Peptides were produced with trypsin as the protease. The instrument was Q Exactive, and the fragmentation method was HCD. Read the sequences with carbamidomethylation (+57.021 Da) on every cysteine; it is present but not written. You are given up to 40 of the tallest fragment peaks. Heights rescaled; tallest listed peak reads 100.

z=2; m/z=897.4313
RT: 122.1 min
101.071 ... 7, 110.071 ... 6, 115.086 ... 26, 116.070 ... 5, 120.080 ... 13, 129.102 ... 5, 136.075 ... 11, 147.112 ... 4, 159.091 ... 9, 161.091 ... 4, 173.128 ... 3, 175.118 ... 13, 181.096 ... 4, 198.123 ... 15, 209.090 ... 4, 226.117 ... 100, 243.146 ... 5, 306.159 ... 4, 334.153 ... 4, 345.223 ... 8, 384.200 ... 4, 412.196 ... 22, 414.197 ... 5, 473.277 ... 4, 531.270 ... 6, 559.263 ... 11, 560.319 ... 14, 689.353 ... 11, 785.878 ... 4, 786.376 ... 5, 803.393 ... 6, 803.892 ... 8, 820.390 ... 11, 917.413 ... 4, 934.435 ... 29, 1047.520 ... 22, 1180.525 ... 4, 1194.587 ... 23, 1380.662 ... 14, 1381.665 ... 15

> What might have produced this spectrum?
#1 STPQWFINMESQGLR	99%

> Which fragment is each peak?
226.117 int PQ, 934.435 y8, 1194.587 y10, 412.196 int PQW, 1047.520 y9, 198.123 int PQ-CO, 1381.665 y11 isotope, 1380.662 y11, 560.319 y5, 120.080 imm F, 175.118 y1, 559.263 int PQWF, 689.353 y6, 820.390 y7, 159.091 imm W, 345.223 y3, 803.892 y13²⁺ isotope, 101.071 imm Q, 803.393 y13²⁺, 414.197 b4, 334.153 int WF, 161.091 a2, 917.413 y8-NH3, 473.277 y4, 306.159 int WF-CO

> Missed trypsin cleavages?
Count: 0.

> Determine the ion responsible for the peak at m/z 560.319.
The peak at m/z 560.319 comes from y5, that is, the last 5 residues (SQGLR), charge 1+.

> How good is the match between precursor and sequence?
The calculated m/z comes out at 897.4356, for an error of -4.8 ppm.

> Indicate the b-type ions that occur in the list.
b4.